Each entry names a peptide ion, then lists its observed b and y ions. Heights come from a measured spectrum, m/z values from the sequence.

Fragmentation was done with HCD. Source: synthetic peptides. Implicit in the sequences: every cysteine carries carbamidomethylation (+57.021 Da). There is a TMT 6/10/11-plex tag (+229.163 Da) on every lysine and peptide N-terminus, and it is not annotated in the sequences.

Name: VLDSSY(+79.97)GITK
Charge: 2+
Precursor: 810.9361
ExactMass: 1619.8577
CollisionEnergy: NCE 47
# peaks
329.239 ... 100 b1
376.276 ... 47 y1
442.323 ... 27 b2
477.323 ... 37 y2
557.350 ... 64 b3
590.407 ... 5 y3
644.382 ... 12 b4
647.429 ... 11 y4
731.414 ... 10 b5
890.459 ... 1 y5
974.443 ... 2 b6
1031.465 ... 3 b7
END

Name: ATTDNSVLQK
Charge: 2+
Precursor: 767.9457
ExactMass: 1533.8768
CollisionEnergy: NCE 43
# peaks
301.207 ... 85 b1
376.276 ... 100 y1
402.255 ... 51 b2
503.303 ... 27 b3
732.373 ... 14 b5
819.405 ... 15 b6
1032.589 ... 11 y7
1133.636 ... 9 y8
1159.616 ... 14 b9
1234.684 ... 9 y9
END

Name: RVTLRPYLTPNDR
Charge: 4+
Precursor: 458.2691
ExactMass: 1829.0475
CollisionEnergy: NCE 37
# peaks
175.119 ... 69 y1
193.639 ... 9 b1++
251.124 ... 25 y4++
285.862 ... 5 b5+++
290.146 ... 5 y2
293.697 ... 3 b3++
301.648 ... 2 y5++
318.213 ... 1 b6+++
350.239 ... 5 b4++
372.568 ... 7 b7+++
386.271 ... 2 b1
404.189 ... 21 y3
410.262 ... 9 b8+++
428.290 ... 6 b5++
443.945 ... 31 b9+++
476.296 ... 6 b10+++
476.816 ... 3 b6++
501.242 ... 100 y4
514.310 ... 10 b11+++
552.653 ... 28 b12+++
558.348 ... 10 b7++
586.387 ... 2 b3
602.289 ... 20 y5
614.890 ... 10 b8++
622.841 ... 3 y10++
665.414 ... 16 b9++
673.365 ... 7 y11++
699.471 ... 1 b4
715.373 ... 7 y6
722.899 ... 6 y12++
770.962 ... 3 b11++
878.437 ... 3 y7
975.489 ... 5 y8
END

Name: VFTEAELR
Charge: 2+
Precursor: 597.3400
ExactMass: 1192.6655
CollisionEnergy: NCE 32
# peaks
175.119 ... 36 y1
288.203 ... 80 y2
329.239 ... 24 b1
476.307 ... 9 b2
488.283 ... 19 y4
577.355 ... 8 b3
617.325 ... 3 y5
706.397 ... 31 b4
718.373 ... 9 y6
777.434 ... 30 b5
865.441 ... 41 y7
906.477 ... 100 b6
1019.561 ... 19 b7
END

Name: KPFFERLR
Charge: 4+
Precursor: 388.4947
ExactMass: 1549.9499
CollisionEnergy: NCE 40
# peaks
175.119 ... 59 y1
222.656 ... 17 y3++
287.177 ... 2 y4++
288.203 ... 26 y2
294.218 ... 100 b1++
342.744 ... 8 b2++
360.711 ... 5 y5++
416.278 ... 27 b3++
421.925 ... 2 b6+++
434.245 ... 7 y6++
444.304 ... 4 y3
482.772 ... 31 y7++
489.812 ... 4 b4++
554.334 ... 3 b5++
573.347 ... 2 y4
587.428 ... 3 b1
720.415 ... 4 y5
867.484 ... 3 y6
964.536 ... 8 y7
END